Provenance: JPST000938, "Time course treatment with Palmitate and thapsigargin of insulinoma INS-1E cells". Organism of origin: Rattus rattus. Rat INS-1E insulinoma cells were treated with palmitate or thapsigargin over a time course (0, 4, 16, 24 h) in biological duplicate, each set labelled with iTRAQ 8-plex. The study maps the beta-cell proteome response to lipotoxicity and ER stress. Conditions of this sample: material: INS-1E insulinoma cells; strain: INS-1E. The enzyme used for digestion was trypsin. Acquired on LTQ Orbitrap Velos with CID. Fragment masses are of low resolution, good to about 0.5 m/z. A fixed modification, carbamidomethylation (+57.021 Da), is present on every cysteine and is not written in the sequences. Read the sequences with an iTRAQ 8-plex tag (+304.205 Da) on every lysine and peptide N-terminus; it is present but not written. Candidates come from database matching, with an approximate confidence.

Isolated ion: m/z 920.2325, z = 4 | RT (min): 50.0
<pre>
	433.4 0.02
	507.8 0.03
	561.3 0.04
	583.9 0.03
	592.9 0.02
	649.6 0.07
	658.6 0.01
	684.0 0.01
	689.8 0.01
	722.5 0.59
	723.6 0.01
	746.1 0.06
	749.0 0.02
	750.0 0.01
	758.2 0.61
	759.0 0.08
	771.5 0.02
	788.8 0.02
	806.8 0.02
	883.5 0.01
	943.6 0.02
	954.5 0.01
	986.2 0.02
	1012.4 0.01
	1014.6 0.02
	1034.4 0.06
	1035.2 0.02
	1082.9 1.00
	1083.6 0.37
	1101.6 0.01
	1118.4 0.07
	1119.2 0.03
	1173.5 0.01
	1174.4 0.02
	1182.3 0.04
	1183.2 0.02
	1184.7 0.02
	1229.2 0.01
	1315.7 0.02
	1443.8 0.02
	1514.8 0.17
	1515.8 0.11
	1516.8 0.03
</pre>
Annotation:
1118.4 → y21^2
746.1 → y21^3
1182.3 → y22^2
433.4 → b1
561.3 → b2
771.5 → b4
1014.6 → b7
507.8 → b7^2
1101.6 → b8
1315.7 → b10
1443.8 → b11
1514.8 → b12
758.2 → b12^2
722.5 → y20^3 or b11^2
1082.9 → y20^2 or y31^3
1515.8 → b12+i
Sequences that fit:
#1 QQPIGDASTLQAPPPAPQPLPSDSLHLEPESR [probable]
Chemical formula: C154[13C]7H257N44[15N]O53
Calculated monoisotopic mass: 3676.9004 Da
Intensity explained: 74%
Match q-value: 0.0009
From protein: TEN1 subunit of CST complex (Ten1, A0ABK0LG84)
Protein positions: 119-150
Measured neutral mass: 3676.901 Da